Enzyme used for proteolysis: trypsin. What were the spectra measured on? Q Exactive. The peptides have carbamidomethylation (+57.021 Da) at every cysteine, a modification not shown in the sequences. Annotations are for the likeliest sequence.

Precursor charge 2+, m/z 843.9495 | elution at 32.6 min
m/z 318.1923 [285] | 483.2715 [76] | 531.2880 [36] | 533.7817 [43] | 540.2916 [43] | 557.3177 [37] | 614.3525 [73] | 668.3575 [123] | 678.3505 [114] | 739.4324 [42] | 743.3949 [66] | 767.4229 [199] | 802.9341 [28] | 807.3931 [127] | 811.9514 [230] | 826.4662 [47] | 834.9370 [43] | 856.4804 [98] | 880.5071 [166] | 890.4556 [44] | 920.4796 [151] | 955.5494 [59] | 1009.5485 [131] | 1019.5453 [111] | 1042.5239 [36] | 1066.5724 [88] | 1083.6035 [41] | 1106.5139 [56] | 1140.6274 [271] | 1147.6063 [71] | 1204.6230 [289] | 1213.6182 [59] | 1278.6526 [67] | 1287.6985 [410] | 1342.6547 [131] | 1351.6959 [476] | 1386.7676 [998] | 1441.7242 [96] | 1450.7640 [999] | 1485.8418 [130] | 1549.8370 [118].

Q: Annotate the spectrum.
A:
678.35	y6
807.39	y7 +E
920.48	y8 +I
1019.55	y9 +V
1147.61	y10 +Q
1204.62	y11 +G
1351.70	y12 +F
1450.76	y13 +V
1549.84	y14 +V
483.27	b4
540.29	b5 +G
668.36	b6 +Q
767.42	b7 +V
880.51	b8 +I
1009.55	b9 +E
1066.57	b10 +G
1213.62	b11 +M[Oxidation]
1342.65	b12 +E
1441.72	b13 +V
614.35	y6-64
743.39	y7-64
856.48	y8-64
955.55	y9-64
1083.60	y10-64
1140.63	y11-64
1287.70	y12-64
1386.77	y13-64
1485.84	y14-64
318.19	b3-18
1278.65	b12-64
739.43	a7
811.95	parent-64^2+
834.94	parent-18^2+

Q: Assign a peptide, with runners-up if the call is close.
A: HVVFGQVIEGM[Oxidation]EVVK 99%

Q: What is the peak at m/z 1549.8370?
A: The signal at m/z 1549.8370 is annotated y14: the last 14 residues (VVFGQVIEGMEVVK), charge 1+.

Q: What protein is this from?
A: Photosynthetic NDH subunit of lumenal location 5, chloroplastic (PNSL5, Q9ASS6), residues 215 to 229.

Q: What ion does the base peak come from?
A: The signal at m/z 1450.7640 is annotated y13: the last 13 residues (VFGQVIEGMEVVK), charge 1+.